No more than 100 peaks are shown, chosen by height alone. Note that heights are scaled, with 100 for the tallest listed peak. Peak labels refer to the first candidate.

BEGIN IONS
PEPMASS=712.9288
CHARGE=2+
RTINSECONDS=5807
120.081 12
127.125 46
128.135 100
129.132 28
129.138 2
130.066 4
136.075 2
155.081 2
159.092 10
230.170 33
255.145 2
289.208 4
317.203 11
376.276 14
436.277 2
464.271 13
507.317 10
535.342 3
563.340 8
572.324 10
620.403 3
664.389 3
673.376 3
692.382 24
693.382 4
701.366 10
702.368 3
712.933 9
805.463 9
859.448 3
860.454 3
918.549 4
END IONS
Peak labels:
* 376.276 = y1 +K[TMT6plex]
* 507.317 = y2 +M
* 620.403 = y3 +L
* 317.203 = b1 +[TMT6plex]-S
* 464.271 = b2 +F
* 563.340 = b3 +V
* 692.382 = b4 +E
* 805.463 = b5 +I
* 918.549 = b6 +L
* 289.208 = a1
* 436.277 = a2
* 535.342 = a3
* 664.389 = a4
* 712.933 = p++
* 120.081 = Imm-F
* 230.170 = cleaved tag
* 127.125 = tag reporter
* 128.135 = tag reporter
* 129.132 = tag reporter
* 129.138 = tag reporter
* 693.382 = b4 M+1
Likeliest peptide: [TMT6plex]-SFVEILMK[TMT6plex]
P(correct): 0.99
Monoisotopic mass: 1423.8515 Da; Explained intensity: 87%; Cleavages seen: 7 of 7; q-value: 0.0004

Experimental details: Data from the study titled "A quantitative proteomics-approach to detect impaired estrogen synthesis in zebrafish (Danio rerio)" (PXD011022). Taxonomy: Danio rerio. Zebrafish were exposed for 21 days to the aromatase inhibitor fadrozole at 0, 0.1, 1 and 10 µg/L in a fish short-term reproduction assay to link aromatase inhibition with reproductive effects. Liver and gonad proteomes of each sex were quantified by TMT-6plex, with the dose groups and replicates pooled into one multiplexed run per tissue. The proteins had been digested by trypsin. Spectra from Q Exactive.